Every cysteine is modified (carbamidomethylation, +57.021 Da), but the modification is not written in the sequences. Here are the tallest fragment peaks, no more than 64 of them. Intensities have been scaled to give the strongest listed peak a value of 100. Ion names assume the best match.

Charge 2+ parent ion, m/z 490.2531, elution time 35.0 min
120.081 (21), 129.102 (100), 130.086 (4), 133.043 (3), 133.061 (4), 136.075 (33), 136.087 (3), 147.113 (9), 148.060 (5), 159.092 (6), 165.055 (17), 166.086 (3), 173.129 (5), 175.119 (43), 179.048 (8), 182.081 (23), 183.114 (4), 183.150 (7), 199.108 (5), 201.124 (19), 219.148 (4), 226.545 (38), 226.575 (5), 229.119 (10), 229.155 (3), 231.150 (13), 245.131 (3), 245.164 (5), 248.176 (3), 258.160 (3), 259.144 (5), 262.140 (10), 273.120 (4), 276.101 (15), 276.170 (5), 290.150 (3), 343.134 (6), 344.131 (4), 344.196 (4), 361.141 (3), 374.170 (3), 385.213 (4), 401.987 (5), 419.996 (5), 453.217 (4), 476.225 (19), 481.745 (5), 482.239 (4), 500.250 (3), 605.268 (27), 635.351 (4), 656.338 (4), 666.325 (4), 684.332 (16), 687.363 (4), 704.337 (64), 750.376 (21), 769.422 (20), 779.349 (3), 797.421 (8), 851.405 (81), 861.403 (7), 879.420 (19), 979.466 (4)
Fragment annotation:
y_1 175.119
y_3 476.225
y_4 605.268
y_5 704.337
y_6 851.405
b_2 276.170
y_2-17 273.120
b_2-18 258.160
b_2-17 259.144
a_2 248.176
precursor-17^2 481.745
imm F 120.081
imm W 159.092
Sequences that fit: {"KFVEWDR": "confident"}
Modifications: none
Matched intensity: 36%
Backbone bonds with an ion: 5 of 6
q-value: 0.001
Protein: ABC transporter substrate-binding protein (CBS1_09695, A0ABX5QTY2)
Observed mass: 978.492 Da
Termini: one end was not made by the enzyme

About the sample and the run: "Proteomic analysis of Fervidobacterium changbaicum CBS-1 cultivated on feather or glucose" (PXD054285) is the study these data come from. The sample was obtained from Fervidobacterium changbaicum. The sample: strain: CBS-1; genome: CP026721. Enzyme: trypsin. For these measurements the instrument was Orbitrap Exploris 480.